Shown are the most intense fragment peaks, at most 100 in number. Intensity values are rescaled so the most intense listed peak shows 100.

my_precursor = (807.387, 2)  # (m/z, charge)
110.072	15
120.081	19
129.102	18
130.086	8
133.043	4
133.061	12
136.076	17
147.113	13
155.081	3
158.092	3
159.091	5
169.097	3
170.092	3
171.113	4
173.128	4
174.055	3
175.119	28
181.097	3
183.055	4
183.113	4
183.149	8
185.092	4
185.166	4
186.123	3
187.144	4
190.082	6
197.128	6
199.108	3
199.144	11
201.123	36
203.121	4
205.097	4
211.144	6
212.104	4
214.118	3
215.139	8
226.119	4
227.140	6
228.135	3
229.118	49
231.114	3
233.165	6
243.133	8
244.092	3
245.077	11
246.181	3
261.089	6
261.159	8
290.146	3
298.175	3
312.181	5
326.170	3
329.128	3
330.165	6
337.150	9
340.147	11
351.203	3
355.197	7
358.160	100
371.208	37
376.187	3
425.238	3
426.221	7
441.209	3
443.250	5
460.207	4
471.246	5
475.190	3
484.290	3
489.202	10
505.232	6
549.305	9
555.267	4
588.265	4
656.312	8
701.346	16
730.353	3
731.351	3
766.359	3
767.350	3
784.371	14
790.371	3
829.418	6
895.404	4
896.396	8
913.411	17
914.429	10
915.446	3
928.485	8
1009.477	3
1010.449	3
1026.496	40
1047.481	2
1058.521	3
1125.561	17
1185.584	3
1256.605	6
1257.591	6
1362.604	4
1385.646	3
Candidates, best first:
1. DLEMVLEQTENHR: 99%
Chemical formula: C66H108N20O25S
Theoretical neutral mass: 1612.7515 Da
Backbone bonds with an ion: 11 of 12
Order not shown by the fragments: D1-L2
Marked peaks: y1 at 175.119; y2 at 312.181; y3 at 426.221; y4 at 555.267; y5 at 656.312; y6 at 784.371; y7 at 913.411; y8 at 1026.496; y9 at 1125.561; y10 at 1256.605; y11 at 1385.646; b2 at 229.118; b3 at 358.160; b4 at 489.202; b5 at 588.265; y1-NH3 at 158.092; y6-H2O at 766.359; y6-NH3 at 767.350; y7-H2O at 895.404; y8-NH3 at 1009.477; b3-H2O at 340.147; a2 at 201.123; a3 at 330.165; int. MV-CO at 203.121; int. LE-CO at 215.139; int. MV at 231.114; int. LE at 243.133; int. EN at 244.092; int. EM at 261.089; imm. H at 110.072

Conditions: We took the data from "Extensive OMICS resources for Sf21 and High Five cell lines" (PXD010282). Organisms in this study: Spodoptera frugiperda and Trichoplusia ni. Peptides were generated by digestion with trypsin. Fragment peaks have been charge-reduced to 1+ wherever their charge could be determined.